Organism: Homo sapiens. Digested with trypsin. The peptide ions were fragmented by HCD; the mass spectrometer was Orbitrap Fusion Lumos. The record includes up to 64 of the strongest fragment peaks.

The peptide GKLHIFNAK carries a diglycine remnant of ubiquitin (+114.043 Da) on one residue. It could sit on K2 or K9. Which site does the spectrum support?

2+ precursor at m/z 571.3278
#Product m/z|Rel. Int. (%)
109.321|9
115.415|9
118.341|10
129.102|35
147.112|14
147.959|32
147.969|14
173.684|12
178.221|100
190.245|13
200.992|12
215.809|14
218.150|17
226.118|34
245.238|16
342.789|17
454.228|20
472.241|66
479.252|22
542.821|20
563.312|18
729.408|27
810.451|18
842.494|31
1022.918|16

With the modification on K2 there is a fit to y4 at 479.252, y6 at 729.408 and y7 at 842.494; with it on K9 there is not. The modification is on K2: GK[GG]LHIFNAK.

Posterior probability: 0.99
Peaks accounted for: y1 147.112, y2 218.150, y4 479.252, y6 729.408, y7 842.494, y8++ 542.821, b6 810.451, y1-H2O 129.102